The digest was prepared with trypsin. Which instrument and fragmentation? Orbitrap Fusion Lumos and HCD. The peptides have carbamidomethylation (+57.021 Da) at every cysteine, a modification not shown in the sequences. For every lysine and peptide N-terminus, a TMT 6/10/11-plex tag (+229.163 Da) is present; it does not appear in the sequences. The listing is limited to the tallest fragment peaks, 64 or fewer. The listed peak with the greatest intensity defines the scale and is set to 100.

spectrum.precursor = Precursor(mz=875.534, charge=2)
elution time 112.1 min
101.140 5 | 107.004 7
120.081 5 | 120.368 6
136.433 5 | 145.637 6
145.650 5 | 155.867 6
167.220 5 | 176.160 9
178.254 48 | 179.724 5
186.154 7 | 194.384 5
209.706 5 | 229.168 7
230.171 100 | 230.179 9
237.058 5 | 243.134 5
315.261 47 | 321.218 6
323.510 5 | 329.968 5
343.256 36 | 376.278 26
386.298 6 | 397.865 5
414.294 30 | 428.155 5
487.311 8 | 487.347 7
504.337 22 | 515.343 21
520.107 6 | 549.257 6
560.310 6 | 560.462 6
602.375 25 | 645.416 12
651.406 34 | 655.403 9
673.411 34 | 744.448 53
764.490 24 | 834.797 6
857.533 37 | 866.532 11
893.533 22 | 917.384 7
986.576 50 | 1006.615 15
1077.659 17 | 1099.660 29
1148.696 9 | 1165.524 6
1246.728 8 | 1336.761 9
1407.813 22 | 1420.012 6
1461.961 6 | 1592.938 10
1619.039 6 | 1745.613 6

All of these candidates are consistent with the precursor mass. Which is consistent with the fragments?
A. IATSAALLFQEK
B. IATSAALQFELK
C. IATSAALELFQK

It is C, IATSAALELFQK.

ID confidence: 99%
Peak identities:
* 120.081 = Imm-F
* 230.171 = tag ion
* 243.134 = int(LE)
* 315.261 = a1
* 343.256 = b1
* 376.278 = y1
* 386.298 = a2
* 414.294 = b2
* 487.311 = y2-NH3
* 487.347 = a3
* 504.337 = y2
* 515.343 = b3
* 602.375 = b4
* 645.416 = a5
* 651.406 = y3
* 655.403 = b5-H2O
* 673.411 = b5
* 744.448 = b6
* 764.490 = y4
* 857.533 = b7
* 866.532 = parent-H2O^2+
* 893.533 = y5
* 986.576 = b8
* 1006.615 = y6
* 1077.659 = y7
* 1099.660 = b9
* 1148.696 = y8
* 1246.728 = b10
* 1407.813 = y11